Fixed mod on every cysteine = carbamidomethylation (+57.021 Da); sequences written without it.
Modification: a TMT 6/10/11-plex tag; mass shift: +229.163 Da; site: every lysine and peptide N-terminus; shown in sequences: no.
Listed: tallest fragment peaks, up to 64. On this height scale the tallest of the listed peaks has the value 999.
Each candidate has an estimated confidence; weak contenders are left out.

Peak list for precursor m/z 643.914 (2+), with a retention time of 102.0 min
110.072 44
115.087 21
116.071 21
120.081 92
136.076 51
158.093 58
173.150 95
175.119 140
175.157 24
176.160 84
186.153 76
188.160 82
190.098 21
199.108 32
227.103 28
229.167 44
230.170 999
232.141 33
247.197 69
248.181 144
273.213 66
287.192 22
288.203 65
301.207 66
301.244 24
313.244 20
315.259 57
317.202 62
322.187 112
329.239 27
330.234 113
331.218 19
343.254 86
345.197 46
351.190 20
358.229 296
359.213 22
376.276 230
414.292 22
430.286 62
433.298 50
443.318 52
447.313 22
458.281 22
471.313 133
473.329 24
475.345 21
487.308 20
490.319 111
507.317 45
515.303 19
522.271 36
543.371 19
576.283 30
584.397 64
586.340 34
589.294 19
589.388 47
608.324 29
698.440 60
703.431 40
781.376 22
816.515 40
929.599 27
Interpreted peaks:
  230.170 intact tag
  330.234 a1
  358.229 b1
  376.276 y1
  433.298 y2
  443.318 a2
  471.313 b2
  490.319 y3
  584.397 b3
  589.388 y4
  698.440 b4
  703.431 y5
  816.515 y6
  929.599 y7
Matches: {"QILNVGGK": "99%"}
Modifications: only the fixed ones; Molecular formula: C52[13C]8H105N13[15N]2O15; Theoretical neutral mass: 1285.8124 Da; Precursor neutral mass: 1285.813 Da

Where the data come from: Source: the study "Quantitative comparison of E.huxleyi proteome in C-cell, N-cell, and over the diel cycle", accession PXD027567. Species of origin: Emiliania huxleyi. Proteins were subjected to digestion with trypsin. The fragmentation method was HCD, and the measurements were made on Q Exactive HF.